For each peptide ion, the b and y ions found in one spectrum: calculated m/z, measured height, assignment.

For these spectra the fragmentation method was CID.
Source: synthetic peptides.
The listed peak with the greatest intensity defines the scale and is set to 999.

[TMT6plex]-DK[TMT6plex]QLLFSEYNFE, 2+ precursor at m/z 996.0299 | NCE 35
[345.20, 50](b1) [572.24, 10](y4)
[602.38, 160](b6++) [645.89, 70](b7++)
[701.28, 110](y5) [702.46, 30](b2)
[710.42, 410](b8++) [788.31, 20](y6)
[791.95, 210](b9++) [830.51, 50](b3)
[848.97, 999](b10++) [922.50, 280](b11++)
[935.38, 10](y7) [943.60, 100](b4)
[1056.68, 160](b5) [1203.75, 140](b6)
[1290.78, 40](b7) [1419.82, 60](b8)
[1582.89, 30](b9) [1646.86, 40](y11)

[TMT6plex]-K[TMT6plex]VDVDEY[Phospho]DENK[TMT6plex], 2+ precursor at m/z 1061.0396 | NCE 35
[376.28, 150](y1) [489.21, 20](y5++)
[490.32, 110](y2) [508.31, 20](b5++)
[572.83, 10](b6++) [587.43, 300](b1)
[619.36, 490](y3) [686.50, 160](b2)
[734.39, 60](y4) [751.86, 30](b8++)
[767.83, 20](y10++) [801.52, 999](b3)
[816.38, 50](b9++) [873.41, 60](b10++)
[900.59, 170](b4) [977.42, 140](y5)
[1015.62, 919](b5) [1106.46, 260](y6)
[1144.66, 140](b6) [1221.49, 180](y7)
[1320.56, 509](y8) [1387.69, 10](b7)
[1435.58, 160](y9) [1502.72, 400](b8)
[1534.65, 150](y10) [1631.76, 100](b9)
[1745.80, 50](b10)

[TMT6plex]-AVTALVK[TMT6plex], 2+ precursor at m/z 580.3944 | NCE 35
[301.21, 490](b1) [330.24, 10](y4++)
[376.28, 909](y1) [400.28, 679](b2)
[430.29, 20](y6++) [475.34, 509](y2)
[501.32, 619](b3) [588.43, 400](y3)
[659.47, 699](y4) [685.44, 390](b5)
[760.51, 999](y5) [784.51, 450](b6)
[859.58, 260](y6)

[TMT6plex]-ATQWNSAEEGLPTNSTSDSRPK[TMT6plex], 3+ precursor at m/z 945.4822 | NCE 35
[301.21, 70](b1) [315.22, 10](y3++)
[376.28, 80](y1) [402.26, 50](b2)
[473.33, 260](y2) [510.29, 10](y7++)
[530.31, 160](b3) [553.80, 40](y8++)
[610.83, 30](y9++) [629.43, 20](y3)
[661.35, 50](y10++) [709.88, 999](y11++)
[716.46, 380](y4) [766.42, 80](y12++)
[794.93, 370](y13++) [830.44, 170](b5)
[831.49, 150](y5) [859.45, 260](y14++)
[917.47, 160](b6) [918.52, 100](y6)
[923.97, 110](y15++) [959.49, 40](y16++)
[988.50, 150](b7) [1003.01, 70](y17++)
[1019.57, 80](y7) [1106.60, 60](y8)
[1117.55, 180](b8) [1153.07, 110](y19++)
[1181.56, 130](b20++) [1217.10, 40](y20++)
[1220.64, 50](y9) [1230.09, 30](b21++)
[1246.59, 250](b9) [1303.61, 330](b10)
[1321.69, 70](y10) [1416.70, 360](b11)
[1418.74, 699](y11) [1531.83, 20](y12)
[1588.85, 40](y13) [1614.80, 10](b13)
[1717.89, 30](y14) [1815.87, 10](b15)

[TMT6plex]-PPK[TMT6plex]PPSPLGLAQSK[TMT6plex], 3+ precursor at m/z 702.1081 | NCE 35
[376.28, 120](y1) [391.27, 170](b3++)
[439.80, 30](b4++) [463.31, 260](y2)
[473.30, 20](y7++) [521.83, 80](y8++)
[531.84, 609](b6++) [565.34, 20](y9++)
[580.37, 50](b7++) [591.37, 320](y3)
[636.91, 440](b8++) [662.40, 599](y4)
[665.42, 999](b9++) [721.96, 460](b10++)
[757.48, 509](b11++) [775.49, 80](y5)
[781.53, 130](b3) [821.51, 280](b12++)
[832.51, 320](y6) [841.02, 100](y12++)
[865.02, 90](b13++) [889.55, 170](y13++)
[945.59, 40](y7) [975.64, 559](b5)
[1042.65, 300](y8) [1062.67, 60](b6)
[1129.68, 30](y9) [1226.73, 40](y10)
[1272.81, 20](b8) [1323.78, 210](y11)
[1329.83, 20](b9) [1513.95, 10](b11)

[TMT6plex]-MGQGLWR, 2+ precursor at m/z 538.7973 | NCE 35
[175.12, 150](y1) [361.21, 130](b1)
[418.23, 40](b2) [474.28, 20](y3)
[531.30, 70](y4) [546.29, 60](b3)
[603.31, 200](b4) [659.36, 30](y5)
[716.40, 999](b5) [902.48, 330](b6)

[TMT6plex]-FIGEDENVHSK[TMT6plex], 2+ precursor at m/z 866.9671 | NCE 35
[376.28, 210](y1) [377.24, 380](b1)
[463.31, 509](y2) [490.32, 240](b2)
[547.34, 110](b3) [600.37, 519](y3)
[622.31, 30](y9++) [635.82, 30](b9++)
[676.39, 260](b4) [678.85, 110](y10++)
[699.44, 150](y4) [791.41, 999](b5)
[813.48, 280](y5) [920.46, 220](b6)
[942.52, 679](y6) [1034.50, 400](b7)
[1057.55, 270](y7) [1133.57, 480](b8)
[1186.59, 70](y8) [1243.61, 470](y9)
[1270.63, 310](b9) [1356.70, 260](y10)
[1357.66, 240](b10)

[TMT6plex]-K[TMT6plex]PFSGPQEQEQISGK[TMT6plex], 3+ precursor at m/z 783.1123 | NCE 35
[294.22, 20](b1++) [376.28, 50](y1)
[416.28, 20](b3++) [433.30, 190](y2)
[445.76, 20](y6++) [459.79, 50](b4++)
[488.31, 50](b5++) [520.33, 679](y3)
[536.83, 10](b6++) [587.43, 350](b1)
[600.86, 160](b7++) [633.41, 320](y4)
[665.38, 450](b8++) [686.87, 40](y10++)
[715.38, 80](y11++) [729.41, 539](b9++)
[758.89, 10](y12++) [761.47, 230](y5)
[793.93, 390](b10++) [831.55, 40](b3)
[832.43, 20](y13++) [857.96, 999](b11++)
[880.95, 130](y14++) [890.51, 220](y6)
[914.50, 579](b12++) [918.58, 50](b4)
[958.02, 220](b13++) [975.60, 80](b5)
[986.53, 30](b14++) [1018.57, 100](y7)
[1147.62, 50](y8) [1200.71, 40](b7)
[1329.76, 50](b8) [1372.73, 10](y10)
[1429.75, 20](y11) [1457.82, 10](b9)
[1586.86, 20](b10) [1760.90, 20](y14)